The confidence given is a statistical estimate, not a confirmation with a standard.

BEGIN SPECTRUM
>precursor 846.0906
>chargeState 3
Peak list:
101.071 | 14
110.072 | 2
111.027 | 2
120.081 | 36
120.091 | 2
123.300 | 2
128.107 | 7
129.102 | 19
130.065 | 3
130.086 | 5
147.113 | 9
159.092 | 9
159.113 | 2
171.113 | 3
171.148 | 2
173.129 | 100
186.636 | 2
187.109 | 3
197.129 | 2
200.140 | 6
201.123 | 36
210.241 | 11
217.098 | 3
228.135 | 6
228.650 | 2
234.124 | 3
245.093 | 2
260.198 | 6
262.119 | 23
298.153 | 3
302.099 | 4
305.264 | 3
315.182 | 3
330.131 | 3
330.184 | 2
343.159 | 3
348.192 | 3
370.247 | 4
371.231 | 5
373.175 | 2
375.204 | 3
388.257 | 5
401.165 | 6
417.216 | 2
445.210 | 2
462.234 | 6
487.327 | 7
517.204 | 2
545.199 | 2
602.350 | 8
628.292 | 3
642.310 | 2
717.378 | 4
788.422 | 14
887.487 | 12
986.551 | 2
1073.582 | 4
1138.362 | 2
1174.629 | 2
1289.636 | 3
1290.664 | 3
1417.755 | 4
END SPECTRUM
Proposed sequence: TVFNIGDGEWKDTSVVADDVQIK, near certain
Elemental formula: C112H174N28O39 | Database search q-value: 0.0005 | Protein match: Polyisoprenoid-binding protein (H16_A3122, Q0K724) | Position in protein: 159-181 | Neutral mass: 2535.250 Da | Residues the ladder does not order: T1-V2, I5-W10, K11-D12
Peak annotations: y1 147.113 | y2 260.198 | y3 388.257 | y4 487.327 | y5 602.350 | y6 717.378 | y7 788.422 | y8 887.487 | y9 986.551 | y10 1073.582 | y11 1174.629 | y13 1417.755 | b2 201.123 | b3 348.192 | b4 462.234 | y1-18 129.102 | y1-17 130.086 | y3-18 370.247 | y3-17 371.231 | b3-18 330.184 | b4-17 445.210 | a2 173.129 | SV-28 internal 159.113 | IG internal 171.113 | SV internal 187.109 | NI-28 internal 200.140 | NI internal 228.135 | FN-28 internal 234.124 | FN internal 262.119 | DGE internal 302.099 | WK internal 315.182 | DDV internal 330.131 | DVQ internal 343.159 | FNI internal 375.204 | VADD internal 401.165 | Q immonium 101.071 | F immonium 120.081 | W immonium 159.092

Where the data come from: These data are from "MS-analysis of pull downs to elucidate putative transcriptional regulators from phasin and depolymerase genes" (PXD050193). Taxonomy: Cupriavidus necator H16. Recorded for this sample: strain: Re2058/pCB113 (derived from H16); material: promoter pull-down eluate from crude protein extract; medium: mineral salts medium with canola oil and urea; treatment: promoter DNA pull-down. For digestion, trypsin was used. The instrument was Q Exactive HF. Fragment m/z values are singly charged equivalents where a charge could be assigned, and as recorded otherwise.